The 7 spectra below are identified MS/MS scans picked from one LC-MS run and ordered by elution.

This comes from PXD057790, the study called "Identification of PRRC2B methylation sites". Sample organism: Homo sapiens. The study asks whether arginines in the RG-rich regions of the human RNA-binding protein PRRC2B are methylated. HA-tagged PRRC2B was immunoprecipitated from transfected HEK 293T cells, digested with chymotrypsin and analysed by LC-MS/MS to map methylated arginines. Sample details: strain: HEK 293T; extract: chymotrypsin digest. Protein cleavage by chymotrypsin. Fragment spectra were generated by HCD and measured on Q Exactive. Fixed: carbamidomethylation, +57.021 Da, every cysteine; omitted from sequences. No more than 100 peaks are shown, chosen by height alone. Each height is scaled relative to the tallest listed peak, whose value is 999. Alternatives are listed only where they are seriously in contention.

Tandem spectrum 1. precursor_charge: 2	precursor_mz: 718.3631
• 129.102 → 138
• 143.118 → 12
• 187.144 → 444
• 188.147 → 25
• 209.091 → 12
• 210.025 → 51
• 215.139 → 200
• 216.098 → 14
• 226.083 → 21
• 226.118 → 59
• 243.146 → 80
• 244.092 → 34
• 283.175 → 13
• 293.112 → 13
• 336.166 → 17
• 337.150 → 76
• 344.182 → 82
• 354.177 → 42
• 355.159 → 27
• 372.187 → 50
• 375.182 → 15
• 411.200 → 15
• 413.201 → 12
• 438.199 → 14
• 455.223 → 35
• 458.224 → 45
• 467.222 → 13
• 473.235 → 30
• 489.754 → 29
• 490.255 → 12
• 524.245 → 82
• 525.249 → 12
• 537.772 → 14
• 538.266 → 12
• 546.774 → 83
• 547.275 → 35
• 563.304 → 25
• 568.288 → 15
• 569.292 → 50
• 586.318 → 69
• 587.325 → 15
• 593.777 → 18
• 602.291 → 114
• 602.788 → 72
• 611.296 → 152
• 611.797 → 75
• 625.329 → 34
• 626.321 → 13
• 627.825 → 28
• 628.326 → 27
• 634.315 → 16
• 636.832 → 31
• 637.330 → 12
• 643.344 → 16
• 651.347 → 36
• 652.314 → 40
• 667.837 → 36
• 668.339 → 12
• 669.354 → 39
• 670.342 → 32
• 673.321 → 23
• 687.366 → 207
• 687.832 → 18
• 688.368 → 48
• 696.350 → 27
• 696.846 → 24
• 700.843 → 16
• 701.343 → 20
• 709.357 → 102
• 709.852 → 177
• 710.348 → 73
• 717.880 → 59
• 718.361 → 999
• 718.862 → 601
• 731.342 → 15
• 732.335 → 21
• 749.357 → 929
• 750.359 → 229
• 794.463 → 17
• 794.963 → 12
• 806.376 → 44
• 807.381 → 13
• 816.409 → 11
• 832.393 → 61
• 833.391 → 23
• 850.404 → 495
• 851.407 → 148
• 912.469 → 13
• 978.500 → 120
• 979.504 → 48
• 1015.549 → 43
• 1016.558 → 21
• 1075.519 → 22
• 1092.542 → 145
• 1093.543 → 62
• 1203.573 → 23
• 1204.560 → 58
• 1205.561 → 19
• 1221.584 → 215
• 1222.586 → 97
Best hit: TIENKTPQGREY
Assignment confidence: very strong
Modified residues: none
What each peak is:
| m/z | ion |
|---|---|
| 187.144 | a2 |
| 188.147 | a2 isotope |
| 215.139 | b2 |
| 216.098 | internal EN-CO |
| 226.083 | internal EN-H2O |
| 226.118 | internal PQ |
| 243.146 | internal NK |
| 244.092 | internal EN |
| 293.112 | y2-H2O |
| 344.182 | b3 |
| 354.177 | internal ENK-H2O |
| 372.187 | internal ENK |
| 375.182 | y6^2 |
| 458.224 | b4 |
| 467.222 | y3 |
| 473.235 | internal ENKT |
| 489.754 | y8^2 |
| 490.255 | y8^2 isotope |
| 524.245 | y4 |
| 525.249 | y4 isotope |
| 537.772 | y9-H2O^2 |
| 538.266 | y9-NH3^2 |
| 546.774 | y9^2 |
| 547.275 | y9^2 isotope |
| 563.304 | b10^2 |
| 569.292 | b5-NH3 |
| 586.318 | b5 |
| 587.325 | b5 isotope |
| 602.291 | y10-H2O^2 |
| 602.788 | y10-H2O^2 isotope |
| 611.296 | y10^2 |
| 611.797 | y10^2 isotope |
| 627.825 | b11^2 |
| 628.326 | b11^2 isotope |
| 667.837 | y11^2 |
| 668.339 | y11^2 isotope |
| 669.354 | b6-H2O |
| 670.342 | b6-NH3 |
| 687.366 | b6 |
| 688.368 | b6 isotope |
| 709.357 | precursor-H2O^2 |
| 709.852 | precursor-NH3^2 |
| 710.348 | precursor-NH3^2 isotope |
| 718.361 | precursor^2 |
| 718.862 | precursor^2 isotope |
| 731.342 | y6-H2O |
| 732.335 | y6-NH3 |
| 749.357 | y6 |
| 750.359 | y6 isotope |
| 832.393 | y7-H2O |
| 833.391 | y7-H2O isotope |
| 850.404 | y7 |
| 851.407 | y7 isotope |
| 912.469 | b8 |
| 978.500 | y8 |
| 979.504 | y8 isotope |
| 1075.519 | y9-NH3 |
| 1092.542 | y9 |
| 1093.543 | y9 isotope |
| 1203.573 | y10-H2O |
| 1204.560 | y10-NH3 |
| 1205.561 | y10-NH3 isotope |
| 1221.584 | y10 |
| 1222.586 | y10 isotope |

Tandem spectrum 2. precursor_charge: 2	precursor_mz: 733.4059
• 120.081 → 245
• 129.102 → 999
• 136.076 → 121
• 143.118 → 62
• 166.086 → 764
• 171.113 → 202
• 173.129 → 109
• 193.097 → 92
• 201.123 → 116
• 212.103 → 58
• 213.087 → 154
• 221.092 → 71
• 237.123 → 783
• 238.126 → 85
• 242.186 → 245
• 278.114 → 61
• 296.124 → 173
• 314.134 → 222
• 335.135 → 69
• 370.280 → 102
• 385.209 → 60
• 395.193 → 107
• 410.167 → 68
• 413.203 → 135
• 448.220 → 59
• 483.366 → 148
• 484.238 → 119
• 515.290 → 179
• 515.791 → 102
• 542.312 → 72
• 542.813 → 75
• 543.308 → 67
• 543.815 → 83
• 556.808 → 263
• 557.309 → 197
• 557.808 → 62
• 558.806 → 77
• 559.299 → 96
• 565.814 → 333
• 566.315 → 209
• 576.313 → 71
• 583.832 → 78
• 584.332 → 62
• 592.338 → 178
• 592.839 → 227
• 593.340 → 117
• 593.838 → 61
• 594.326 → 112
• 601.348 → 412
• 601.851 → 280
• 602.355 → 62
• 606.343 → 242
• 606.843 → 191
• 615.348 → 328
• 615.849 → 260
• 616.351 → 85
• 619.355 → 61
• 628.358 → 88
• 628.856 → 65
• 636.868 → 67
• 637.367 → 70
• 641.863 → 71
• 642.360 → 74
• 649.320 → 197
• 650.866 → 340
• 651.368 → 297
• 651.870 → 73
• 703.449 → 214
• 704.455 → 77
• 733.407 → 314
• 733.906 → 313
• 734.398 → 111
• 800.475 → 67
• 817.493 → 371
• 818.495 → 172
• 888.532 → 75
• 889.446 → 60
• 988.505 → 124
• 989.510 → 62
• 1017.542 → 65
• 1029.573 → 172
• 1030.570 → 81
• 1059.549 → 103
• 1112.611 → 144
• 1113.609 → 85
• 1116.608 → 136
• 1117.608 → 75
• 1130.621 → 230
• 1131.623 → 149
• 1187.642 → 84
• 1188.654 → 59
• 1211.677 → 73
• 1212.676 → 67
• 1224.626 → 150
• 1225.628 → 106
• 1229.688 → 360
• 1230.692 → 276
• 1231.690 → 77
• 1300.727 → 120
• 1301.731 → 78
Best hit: IKKIGYNPDTVAF
Assignment confidence: very strong
Modified residues: none
What each peak is:
| m/z | ion |
|---|---|
| 120.081 | immonium F |
| 136.076 | immonium Y |
| 143.118 | internal IG-CO |
| 166.086 | y1 |
| 171.113 | internal IG |
| 173.129 | internal TV-CO |
| 193.097 | internal GY-CO |
| 201.123 | internal TV |
| 212.103 | internal NP |
| 213.087 | internal PD |
| 221.092 | internal GY |
| 237.123 | y2 |
| 238.126 | y2 isotope |
| 242.186 | b2 |
| 278.114 | internal YN |
| 296.124 | internal PDT-H2O |
| 314.134 | internal PDT |
| 335.135 | internal GYN |
| 370.280 | b3 |
| 413.203 | internal PDTV |
| 448.220 | internal IGYN |
| 483.366 | b4 |
| 484.238 | internal PDTVA |
| 515.290 | b9^2 |
| 515.791 | b9^2 isotope |
| 556.808 | b10-H2O^2 |
| 557.309 | b10-H2O^2 isotope |
| 557.808 | b10-H2O^2 2nd isotope |
| 565.814 | b10^2 |
| 566.315 | b10^2 isotope |
| 606.343 | b11-H2O^2 |
| 606.843 | b11-H2O^2 isotope |
| 615.348 | b11^2 |
| 615.849 | b11^2 isotope |
| 616.351 | b11^2 2nd isotope |
| 641.863 | b12-H2O^2 |
| 642.360 | b12-H2O^2 isotope |
| 649.320 | y6 |
| 650.866 | b12^2 |
| 651.368 | b12^2 isotope |
| 651.870 | b12^2 2nd isotope |
| 703.449 | b6 |
| 704.455 | b6 isotope |
| 733.407 | precursor^2 |
| 733.906 | precursor^2 isotope |
| 817.493 | b7 |
| 818.495 | b7 isotope |
| 1029.573 | b9 |
| 1030.570 | b9 isotope |
| 1112.611 | b10-H2O |
| 1113.609 | b10-H2O isotope |
| 1130.621 | b10 |
| 1131.623 | b10 isotope |
| 1211.677 | b11-H2O |
| 1212.676 | b11-H2O isotope |
| 1224.626 | y11 |
| 1225.628 | y11 isotope |
| 1229.688 | b11 |
| 1230.692 | b11 isotope |
| 1231.690 | b11 2nd isotope |
| 1300.727 | b12 |
| 1301.731 | b12 isotope |

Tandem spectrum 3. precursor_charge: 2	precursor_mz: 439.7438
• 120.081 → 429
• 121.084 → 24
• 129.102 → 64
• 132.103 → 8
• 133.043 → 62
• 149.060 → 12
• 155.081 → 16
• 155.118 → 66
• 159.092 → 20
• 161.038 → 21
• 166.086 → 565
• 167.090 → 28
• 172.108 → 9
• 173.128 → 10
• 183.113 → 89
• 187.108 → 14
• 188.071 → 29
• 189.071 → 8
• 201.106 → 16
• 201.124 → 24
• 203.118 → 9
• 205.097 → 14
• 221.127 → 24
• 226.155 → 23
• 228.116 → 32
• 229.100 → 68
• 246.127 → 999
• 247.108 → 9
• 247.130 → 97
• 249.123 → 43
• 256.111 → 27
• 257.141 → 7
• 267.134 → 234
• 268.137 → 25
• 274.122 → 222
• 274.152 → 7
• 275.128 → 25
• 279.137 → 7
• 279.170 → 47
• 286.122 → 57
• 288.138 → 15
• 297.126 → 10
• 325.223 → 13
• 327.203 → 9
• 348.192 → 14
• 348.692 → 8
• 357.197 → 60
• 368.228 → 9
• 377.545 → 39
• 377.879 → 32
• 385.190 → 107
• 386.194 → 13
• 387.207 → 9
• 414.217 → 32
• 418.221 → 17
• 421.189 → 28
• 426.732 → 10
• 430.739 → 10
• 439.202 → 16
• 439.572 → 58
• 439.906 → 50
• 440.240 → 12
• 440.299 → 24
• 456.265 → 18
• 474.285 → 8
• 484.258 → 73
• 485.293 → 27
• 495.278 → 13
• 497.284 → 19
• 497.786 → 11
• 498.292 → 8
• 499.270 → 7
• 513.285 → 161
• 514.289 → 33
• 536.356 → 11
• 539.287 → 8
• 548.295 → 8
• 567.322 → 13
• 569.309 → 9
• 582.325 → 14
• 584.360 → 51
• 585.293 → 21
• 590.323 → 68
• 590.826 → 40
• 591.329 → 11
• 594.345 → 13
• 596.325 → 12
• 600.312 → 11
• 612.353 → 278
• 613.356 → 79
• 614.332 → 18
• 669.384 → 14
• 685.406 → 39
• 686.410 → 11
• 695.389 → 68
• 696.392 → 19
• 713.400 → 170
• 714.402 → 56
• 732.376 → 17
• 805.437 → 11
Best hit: KPGMVVTF
Assignment confidence: very strong
Modified residues: none
What each peak is:
| m/z | ion |
|---|---|
| 120.081 | immonium F |
| 121.084 | immonium F isotope |
| 155.081 | internal PG |
| 166.086 | y1 |
| 167.090 | y1 isotope |
| 173.128 | internal VT-CO |
| 183.113 | internal VT-H2O |
| 201.124 | internal VT |
| 226.155 | b2 |
| 249.123 | y2-H2O |
| 267.134 | y2 |
| 268.137 | y2 isotope |
| 286.122 | internal PGM |
| 288.138 | internal GMV |
| 348.192 | y3-H2O |
| 385.190 | internal PGMV |
| 386.194 | internal PGMV isotope |
| 387.207 | internal GMVV |
| 414.217 | b4 |
| 430.739 | precursor-H2O^2 |
| 484.258 | internal PGMVV |
| 485.293 | a5 |
| 495.278 | b5-H2O |
| 513.285 | b5 |
| 514.289 | b5 isotope |
| 584.360 | a6 |
| 594.345 | b6-H2O |
| 612.353 | b6 |
| 613.356 | b6 isotope |
| 685.406 | a7 |
| 686.410 | a7 isotope |
| 695.389 | b7-H2O |
| 696.392 | b7-H2O isotope |
| 713.400 | b7 |
| 714.402 | b7 isotope |
| 732.376 | y7-H2O |

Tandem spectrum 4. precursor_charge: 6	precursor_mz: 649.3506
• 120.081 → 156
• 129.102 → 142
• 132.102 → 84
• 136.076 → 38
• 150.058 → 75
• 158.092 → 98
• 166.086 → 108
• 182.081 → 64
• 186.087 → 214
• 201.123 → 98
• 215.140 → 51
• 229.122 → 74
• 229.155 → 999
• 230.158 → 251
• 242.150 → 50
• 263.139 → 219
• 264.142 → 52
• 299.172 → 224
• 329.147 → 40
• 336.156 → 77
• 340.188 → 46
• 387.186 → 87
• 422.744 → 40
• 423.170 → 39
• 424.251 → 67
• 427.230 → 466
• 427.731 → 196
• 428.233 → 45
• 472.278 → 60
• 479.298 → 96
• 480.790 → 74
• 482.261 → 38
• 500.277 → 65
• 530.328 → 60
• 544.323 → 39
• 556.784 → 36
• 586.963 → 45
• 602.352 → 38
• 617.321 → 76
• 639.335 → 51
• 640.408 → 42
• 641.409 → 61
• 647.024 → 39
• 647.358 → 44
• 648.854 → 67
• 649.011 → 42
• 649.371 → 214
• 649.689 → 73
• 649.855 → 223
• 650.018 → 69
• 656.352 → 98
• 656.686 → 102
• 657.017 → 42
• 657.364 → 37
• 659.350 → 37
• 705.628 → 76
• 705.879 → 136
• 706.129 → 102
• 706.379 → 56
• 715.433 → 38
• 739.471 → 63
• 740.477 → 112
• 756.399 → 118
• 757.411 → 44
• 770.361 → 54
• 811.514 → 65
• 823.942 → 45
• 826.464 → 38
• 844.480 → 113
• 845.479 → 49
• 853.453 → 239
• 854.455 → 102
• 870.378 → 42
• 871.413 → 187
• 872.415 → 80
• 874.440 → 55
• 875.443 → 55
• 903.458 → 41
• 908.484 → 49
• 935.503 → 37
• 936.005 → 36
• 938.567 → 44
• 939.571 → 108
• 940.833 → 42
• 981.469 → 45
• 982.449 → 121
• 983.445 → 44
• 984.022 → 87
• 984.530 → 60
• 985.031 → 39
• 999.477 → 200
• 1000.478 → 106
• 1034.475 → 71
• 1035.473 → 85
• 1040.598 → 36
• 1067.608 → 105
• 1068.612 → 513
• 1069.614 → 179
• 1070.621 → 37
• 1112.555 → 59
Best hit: TGKTITLEVEPSDTIENVKAKIQDKEGIPPDQQRL
Assignment confidence: strong
Modified residues: none
What each peak is:
| m/z | ion |
|---|---|
| 132.102 | y1 |
| 242.150 | b5-H2O^2 |
| 422.744 | b8^2 |
| 427.230 | y7^2 |
| 427.731 | y7^2 isotope |
| 428.233 | y7^2 2nd isotope |
| 472.278 | b9^2 |
| 544.323 | y4 |
| 602.352 | b6 |
| 659.350 | y5 |
| 715.433 | b7 |
| 756.399 | y6 |
| 826.464 | b8-H2O |
| 844.480 | b8 |
| 845.479 | b8 isotope |
| 853.453 | y7 |
| 854.455 | y7 isotope |
Probable second peptide in the scan: KILDAVVAQEPL/2 at m/z 648.38, with y2 229.155, b6 640.408, b7 739.471, b9 938.567, b10 1067.608

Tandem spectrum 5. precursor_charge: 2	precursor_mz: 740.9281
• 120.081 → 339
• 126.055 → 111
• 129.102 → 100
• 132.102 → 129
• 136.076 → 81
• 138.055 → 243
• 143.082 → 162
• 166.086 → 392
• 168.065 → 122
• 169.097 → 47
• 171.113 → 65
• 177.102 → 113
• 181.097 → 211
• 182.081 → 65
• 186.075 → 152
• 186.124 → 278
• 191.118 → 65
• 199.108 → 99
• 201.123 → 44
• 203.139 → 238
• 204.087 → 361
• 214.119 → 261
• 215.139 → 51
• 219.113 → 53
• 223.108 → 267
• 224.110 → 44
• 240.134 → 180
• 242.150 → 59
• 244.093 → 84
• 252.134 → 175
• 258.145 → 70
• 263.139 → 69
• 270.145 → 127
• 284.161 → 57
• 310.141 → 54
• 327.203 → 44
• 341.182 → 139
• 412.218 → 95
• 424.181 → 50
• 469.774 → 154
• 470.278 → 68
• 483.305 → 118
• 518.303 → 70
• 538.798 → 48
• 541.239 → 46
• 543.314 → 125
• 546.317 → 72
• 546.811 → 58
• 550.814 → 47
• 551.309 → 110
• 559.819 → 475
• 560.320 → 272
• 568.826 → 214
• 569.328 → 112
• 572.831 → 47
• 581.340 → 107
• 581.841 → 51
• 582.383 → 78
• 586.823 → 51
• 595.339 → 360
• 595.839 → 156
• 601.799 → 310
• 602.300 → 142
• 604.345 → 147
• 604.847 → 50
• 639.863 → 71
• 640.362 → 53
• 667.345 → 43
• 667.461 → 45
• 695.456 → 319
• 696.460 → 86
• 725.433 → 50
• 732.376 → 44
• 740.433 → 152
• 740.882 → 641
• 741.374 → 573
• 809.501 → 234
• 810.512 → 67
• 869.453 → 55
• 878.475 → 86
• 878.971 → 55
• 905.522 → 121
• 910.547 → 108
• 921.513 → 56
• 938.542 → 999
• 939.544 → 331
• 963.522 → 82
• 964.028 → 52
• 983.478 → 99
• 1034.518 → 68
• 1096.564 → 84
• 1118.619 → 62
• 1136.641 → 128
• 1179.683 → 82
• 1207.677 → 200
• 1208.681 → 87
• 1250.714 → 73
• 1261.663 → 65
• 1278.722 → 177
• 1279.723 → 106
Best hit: NVLRVINEPTAAAL
Assignment confidence: very strong
Modified residues: none
What each peak is:
| m/z | ion |
|---|---|
| 132.102 | y1 |
| 143.082 | internal AA |
| 171.113 | internal PT-CO |
| 181.097 | internal PT-H2O |
| 186.124 | a2 |
| 199.108 | internal PT |
| 203.139 | y2 |
| 214.119 | b2 |
| 244.093 | internal NE |
| 252.134 | internal PTA-H2O |
| 270.145 | internal PTA |
| 327.203 | b3 |
| 341.182 | internal PTAA |
| 412.218 | internal PTAAA |
| 469.774 | b8^2 |
| 470.278 | b8^2 isotope |
| 483.305 | b4 |
| 518.303 | b9^2 |
| 543.314 | y6 |
| 559.819 | b10-H2O^2 |
| 560.320 | b10-H2O^2 isotope |
| 568.826 | b10^2 |
| 569.328 | b10^2 isotope |
| 595.339 | b11-H2O^2 |
| 595.839 | b11-H2O^2 isotope |
| 604.345 | b11^2 |
| 604.847 | b11^2 isotope |
| 639.863 | b12^2 |
| 640.362 | b12^2 isotope |
| 667.461 | a6 |
| 695.456 | b6 |
| 696.460 | b6 isotope |
| 809.501 | b7 |
| 910.547 | a8 |
| 921.513 | b8-NH3 |
| 938.542 | b8 |
| 939.544 | b8 isotope |
| 1136.641 | b10 |
| 1179.683 | a11 |
| 1207.677 | b11 |
| 1208.681 | b11 isotope |
| 1250.714 | y12-NH3 |
| 1278.722 | b12 |
| 1279.723 | b12 isotope |

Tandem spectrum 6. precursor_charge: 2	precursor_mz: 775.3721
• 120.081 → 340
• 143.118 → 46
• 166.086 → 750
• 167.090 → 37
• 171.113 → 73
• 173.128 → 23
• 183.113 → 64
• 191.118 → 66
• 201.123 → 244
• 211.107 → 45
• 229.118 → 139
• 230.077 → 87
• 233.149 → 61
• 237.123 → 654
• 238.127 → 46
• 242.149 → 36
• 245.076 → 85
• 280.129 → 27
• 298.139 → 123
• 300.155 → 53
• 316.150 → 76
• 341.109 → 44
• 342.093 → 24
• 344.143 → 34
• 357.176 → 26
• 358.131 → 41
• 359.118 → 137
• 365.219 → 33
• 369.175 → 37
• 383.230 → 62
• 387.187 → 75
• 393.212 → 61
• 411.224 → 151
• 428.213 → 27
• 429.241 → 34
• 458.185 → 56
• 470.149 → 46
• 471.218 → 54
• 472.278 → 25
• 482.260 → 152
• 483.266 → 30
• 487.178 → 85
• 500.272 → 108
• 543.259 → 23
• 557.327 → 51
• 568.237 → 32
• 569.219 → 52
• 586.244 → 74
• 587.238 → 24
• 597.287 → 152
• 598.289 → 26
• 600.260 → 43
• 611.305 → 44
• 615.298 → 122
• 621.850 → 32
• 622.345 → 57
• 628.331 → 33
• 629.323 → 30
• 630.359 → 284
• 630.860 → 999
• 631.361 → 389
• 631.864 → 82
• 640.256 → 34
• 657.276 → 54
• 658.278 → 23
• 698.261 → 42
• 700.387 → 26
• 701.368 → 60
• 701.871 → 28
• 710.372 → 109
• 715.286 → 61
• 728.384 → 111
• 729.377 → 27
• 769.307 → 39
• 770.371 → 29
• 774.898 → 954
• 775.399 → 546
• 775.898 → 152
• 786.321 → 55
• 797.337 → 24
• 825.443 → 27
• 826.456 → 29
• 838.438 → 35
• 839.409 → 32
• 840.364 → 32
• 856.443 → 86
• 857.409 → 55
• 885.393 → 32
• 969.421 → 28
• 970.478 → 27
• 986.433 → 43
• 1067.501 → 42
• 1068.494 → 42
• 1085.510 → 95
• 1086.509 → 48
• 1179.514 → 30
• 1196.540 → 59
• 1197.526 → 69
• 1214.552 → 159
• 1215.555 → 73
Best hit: EVSLADLQNDEVAF
Assignment confidence: very strong
Modified residues: none
What each peak is:
| m/z | ion |
|---|---|
| 120.081 | immonium F |
| 143.118 | internal VA-CO |
| 166.086 | y1 |
| 167.090 | y1 isotope |
| 171.113 | internal VA |
| 201.123 | a2 |
| 211.107 | b2-H2O |
| 229.118 | b2 |
| 230.077 | internal ND |
| 237.123 | y2 |
| 238.127 | y2 isotope |
| 242.149 | internal LQ |
| 245.076 | internal DE |
| 298.139 | b3-H2O |
| 300.155 | internal LAD |
| 316.150 | b3 |
| 341.109 | internal NDE-H2O |
| 344.143 | internal DEV |
| 357.176 | internal DLQ |
| 359.118 | internal NDE |
| 387.187 | internal SLAD |
| 411.224 | b4-H2O |
| 428.213 | internal ADLQ |
| 458.185 | internal NDEV |
| 471.218 | internal DLQN |
| 472.278 | a5 |
| 482.260 | b5-H2O |
| 483.266 | b5-H2O isotope |
| 487.178 | internal QNDE |
| 500.272 | b5 |
| 597.287 | b6-H2O |
| 598.289 | b6-H2O isotope |
| 615.298 | b6 |
| 700.387 | a7 |
| 710.372 | b7-H2O |
| 728.384 | b7 |
| 839.409 | b8-NH3 |
| 856.443 | b8 |
| 970.478 | b9 |
| 1067.501 | b10-H2O |
| 1085.510 | b10 |
| 1086.509 | b10 isotope |
| 1196.540 | b11-H2O |
| 1197.526 | b11-NH3 |
| 1214.552 | b11 |
| 1215.555 | b11 isotope |

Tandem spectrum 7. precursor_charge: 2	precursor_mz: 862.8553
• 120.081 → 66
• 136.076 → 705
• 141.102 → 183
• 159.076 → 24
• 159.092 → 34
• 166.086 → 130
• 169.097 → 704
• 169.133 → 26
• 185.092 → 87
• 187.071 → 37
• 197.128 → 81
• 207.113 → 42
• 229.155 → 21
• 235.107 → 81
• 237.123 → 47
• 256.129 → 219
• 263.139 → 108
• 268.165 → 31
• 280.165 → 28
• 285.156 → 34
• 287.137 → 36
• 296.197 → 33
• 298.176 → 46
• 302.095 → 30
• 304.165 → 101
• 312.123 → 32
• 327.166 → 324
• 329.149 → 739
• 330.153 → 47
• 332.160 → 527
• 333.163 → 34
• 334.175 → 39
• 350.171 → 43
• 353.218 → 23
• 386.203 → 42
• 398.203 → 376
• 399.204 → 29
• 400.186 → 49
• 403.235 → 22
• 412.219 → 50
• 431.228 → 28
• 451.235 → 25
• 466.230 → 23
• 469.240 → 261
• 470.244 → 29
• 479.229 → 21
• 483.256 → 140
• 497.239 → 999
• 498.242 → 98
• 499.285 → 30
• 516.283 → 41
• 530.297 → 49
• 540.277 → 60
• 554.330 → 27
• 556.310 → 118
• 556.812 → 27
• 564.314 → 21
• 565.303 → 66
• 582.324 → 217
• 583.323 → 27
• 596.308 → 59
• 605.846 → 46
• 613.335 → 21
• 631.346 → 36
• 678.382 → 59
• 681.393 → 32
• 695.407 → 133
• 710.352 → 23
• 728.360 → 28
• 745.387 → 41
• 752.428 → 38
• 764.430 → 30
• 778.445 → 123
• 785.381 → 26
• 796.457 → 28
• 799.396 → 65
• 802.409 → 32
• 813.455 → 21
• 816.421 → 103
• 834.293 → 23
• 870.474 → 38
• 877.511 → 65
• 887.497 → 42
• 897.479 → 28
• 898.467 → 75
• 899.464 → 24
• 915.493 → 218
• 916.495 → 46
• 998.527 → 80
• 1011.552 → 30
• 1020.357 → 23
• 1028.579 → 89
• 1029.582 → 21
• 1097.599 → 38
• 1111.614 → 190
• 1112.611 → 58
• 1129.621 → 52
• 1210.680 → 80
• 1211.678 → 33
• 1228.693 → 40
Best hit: [Acetyl]-AAAAAAAGDSDSWDADAF
Assignment confidence: strong
Modified residues: acetylation on the N-terminus
What each peak is:
| m/z | ion |
|---|---|
| 120.081 | immonium F |
| 159.092 | immonium W |
| 166.086 | y1 |
| 185.092 | b2 |
| 237.123 | y2 |
| 256.129 | b3 |
| 327.166 | b4 |
| 398.203 | b5 |
| 399.204 | b5 isotope |
| 469.240 | b6 |
| 470.244 | b6 isotope |
| 540.277 | b7 |
Probable second peptide in the scan: LGYPVTNAVITVPAYF/2 at m/z 862.97, with y2 329.149, b3 334.175, y3 400.186, b4 431.228, y4 497.239, b5 530.297, y5 596.308, b6 631.346, b7 745.387, b8 816.421, b9 915.493, b10 1028.579, b11 1129.621, b12 1228.693